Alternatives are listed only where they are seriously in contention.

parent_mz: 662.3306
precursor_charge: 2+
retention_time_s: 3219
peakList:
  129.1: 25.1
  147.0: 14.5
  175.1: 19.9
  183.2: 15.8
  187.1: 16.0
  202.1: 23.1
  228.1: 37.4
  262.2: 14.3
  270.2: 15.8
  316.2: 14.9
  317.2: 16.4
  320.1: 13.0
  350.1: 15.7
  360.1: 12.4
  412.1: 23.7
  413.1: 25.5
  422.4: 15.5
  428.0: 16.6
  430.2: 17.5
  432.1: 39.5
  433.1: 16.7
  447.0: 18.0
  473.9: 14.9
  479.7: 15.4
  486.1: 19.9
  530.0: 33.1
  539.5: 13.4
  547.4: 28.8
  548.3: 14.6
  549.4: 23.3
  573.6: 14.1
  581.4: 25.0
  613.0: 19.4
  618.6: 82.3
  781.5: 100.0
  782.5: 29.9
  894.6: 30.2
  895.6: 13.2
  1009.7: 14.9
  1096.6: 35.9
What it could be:
  LNSDIYADVASR	99%
Modified residues: none; Elemental formula: C56H90N16O21; Calculated monoisotopic mass: 1322.6466 Da; Explained intensity: 55%; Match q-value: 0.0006; Organism: Fusarium oxysporum; Neutral mass: 1322.647 Da; Order taken from the database: L1-N2, V9-A10
Marked peaks:
781.5	y7
618.6	y6
432.1	y4
228.1	b2
1096.6	y10
894.6	y8
782.5	y7+i
547.4	y5
413.1	b4-NH3
412.1	b4-H2O
175.1	y1
430.2	b4
1009.7	y9
316.2	y3-NH3
262.2	y2
895.6	y8+i

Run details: The biological source of the sample is Fusarium oxysporum f. sp. lycopersici 4287. The sample: strain: 4287; extract: secreted proteins, 3 kDa cutoff concentrate, in-gel trypsin digest. Enzymatic digestion was performed using trypsin. Note that the instrument was LTQ Orbitrap Elite. Fragment tolerance: 0.5 m/z.